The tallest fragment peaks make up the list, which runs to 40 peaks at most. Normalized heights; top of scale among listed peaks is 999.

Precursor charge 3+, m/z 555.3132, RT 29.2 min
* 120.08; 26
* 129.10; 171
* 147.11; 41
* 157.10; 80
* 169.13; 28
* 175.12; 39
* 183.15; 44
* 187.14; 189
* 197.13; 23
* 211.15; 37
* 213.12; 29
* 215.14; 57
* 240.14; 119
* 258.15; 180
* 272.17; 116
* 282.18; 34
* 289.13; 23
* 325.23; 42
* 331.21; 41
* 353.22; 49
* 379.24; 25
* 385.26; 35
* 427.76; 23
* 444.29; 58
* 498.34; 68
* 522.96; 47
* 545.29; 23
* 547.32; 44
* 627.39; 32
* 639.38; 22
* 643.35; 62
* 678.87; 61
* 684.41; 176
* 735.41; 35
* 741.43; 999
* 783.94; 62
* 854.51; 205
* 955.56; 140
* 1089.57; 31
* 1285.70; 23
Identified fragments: 147.11 -> y1, 1089.57 -> y9, 545.29 -> y9++, 1285.70 -> y11, 643.35 -> y11++, 678.87 -> y12++, 735.41 -> y13++, 783.94 -> y14++, 522.96 -> y14+++, 379.24 -> b4, 129.10 -> y1-H2O, 258.15 -> y2-H2O, 120.08 -> immonium F
Top hit: PPLAPVPFRDQVAEK (90%)
Theoretical neutral mass: 1662.9093 Da
Precursor error: +5.1 ppm
Precursor neutral mass: 1662.918 Da
Cleavage: one end was not made by the enzyme
Order taken from the database: P5-V6, P7-E14

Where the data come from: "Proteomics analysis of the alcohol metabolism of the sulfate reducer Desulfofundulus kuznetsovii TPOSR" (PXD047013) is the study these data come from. The sample was prepared from Desulfofundulus sp. TPOSR. Conditions of this sample: strain: TPOSR (DSM 110707); genome: GCF_011393055.1; material: cells; treatment: lactate (20 mM) as electron donor; time: mid-exponential phase. Cleavage enzyme: trypsin. MS instrument: Orbitrap Exploris 480 | fragmentation: HCD.